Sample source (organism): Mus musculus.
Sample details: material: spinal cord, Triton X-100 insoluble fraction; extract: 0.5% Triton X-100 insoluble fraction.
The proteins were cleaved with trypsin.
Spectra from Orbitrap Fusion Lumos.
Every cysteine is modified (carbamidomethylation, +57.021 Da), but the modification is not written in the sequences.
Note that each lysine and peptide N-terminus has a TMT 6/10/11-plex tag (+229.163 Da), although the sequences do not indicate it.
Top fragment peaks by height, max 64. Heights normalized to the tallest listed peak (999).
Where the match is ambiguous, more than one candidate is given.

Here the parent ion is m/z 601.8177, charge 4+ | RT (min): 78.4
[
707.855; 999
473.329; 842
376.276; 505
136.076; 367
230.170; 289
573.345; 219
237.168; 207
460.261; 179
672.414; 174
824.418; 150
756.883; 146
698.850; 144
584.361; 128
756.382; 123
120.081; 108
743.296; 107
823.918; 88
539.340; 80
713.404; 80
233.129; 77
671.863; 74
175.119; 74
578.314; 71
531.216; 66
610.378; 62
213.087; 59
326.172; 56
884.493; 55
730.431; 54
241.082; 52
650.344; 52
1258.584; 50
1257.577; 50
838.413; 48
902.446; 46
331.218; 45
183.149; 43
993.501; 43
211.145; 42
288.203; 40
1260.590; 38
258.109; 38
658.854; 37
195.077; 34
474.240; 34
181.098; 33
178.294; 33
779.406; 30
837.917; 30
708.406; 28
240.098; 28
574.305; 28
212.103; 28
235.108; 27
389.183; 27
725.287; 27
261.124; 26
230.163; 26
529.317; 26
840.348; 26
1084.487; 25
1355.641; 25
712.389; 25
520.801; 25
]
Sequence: TEIVPDRDGSDPYQEPK, probability 99%
Elemental formula: C99[13C]8H168N24[15N]2O36; Theoretical neutral mass: 2403.2324 Da; Precursor mass error: +3.9 ppm; Matched intensity: 74%; Cleavages seen: 13 of 16; Order not fixed by the main ion series: P5-D6, G9-S10, Q14-E15
Ion assignments: 707.855 is b11(2+), 473.329 is y2, 376.276 is y1, 136.076 is Y immonium, 230.170 is tag ion, 573.345 is b3, 237.168 is y2(2+), 460.261 is b2, 672.414 is b4, 756.883 is b12(2+) M+1, 698.850 is b11-H2O(2+), 584.361 is y3-H2O, 756.382 is b12(2+), 713.404 is y4-NH3, 233.129 is int. PY-CO, 578.314 is b8(2+), 213.087 is int. PD, 884.493 is b6, 730.431 is y4, 650.344 is b10(2+), 838.413 is b13(2+) M+1, 331.218 is b1, 258.109 is int. QE, 837.917 is b13(2+), 240.098 is int. QE-H2O, 389.183 is int. PYQ, 261.124 is int. PY, 520.801 is b7(2+)